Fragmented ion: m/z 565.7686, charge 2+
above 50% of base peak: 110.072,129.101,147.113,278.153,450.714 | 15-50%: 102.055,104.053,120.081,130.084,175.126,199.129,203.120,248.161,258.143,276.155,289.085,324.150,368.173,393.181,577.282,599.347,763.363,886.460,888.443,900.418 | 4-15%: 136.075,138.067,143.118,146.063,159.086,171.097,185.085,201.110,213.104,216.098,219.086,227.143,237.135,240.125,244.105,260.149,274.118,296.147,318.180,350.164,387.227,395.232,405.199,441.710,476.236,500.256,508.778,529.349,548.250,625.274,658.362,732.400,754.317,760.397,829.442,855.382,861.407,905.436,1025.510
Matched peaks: 147.113 y1; 276.155 y2; 405.199 y3; 476.236 y4; 577.282 y5; 763.363 y6; 900.418 y7; 450.714 y7²⁺; 368.173 b3; 855.382 b7; 129.101 y1-H2O; 130.084 y1-NH3; 258.143 y2-H2O; 441.710 y7-H2O²⁺; 213.104 b2-H2O; 350.164 b3-H2O; 203.120 a2; 237.135 internal VH; 102.055 immonium E; 104.053 immonium M; 110.072 immonium H
Interpretation: MVHWTAEEK (0.99)
Chemical formula: C50H75N13O15S; Explained intensity: 55%; Neutral mass: 1129.523 Da

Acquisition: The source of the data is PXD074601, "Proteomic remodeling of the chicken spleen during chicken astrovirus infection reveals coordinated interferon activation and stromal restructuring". Sampled organism(s): Gallus gallus. Sample details: strain: specific-pathogen-free White Leghorn; material: spleen; time: 4 days post-infection. Digestion: trypsin. The instrument was Q Exactive.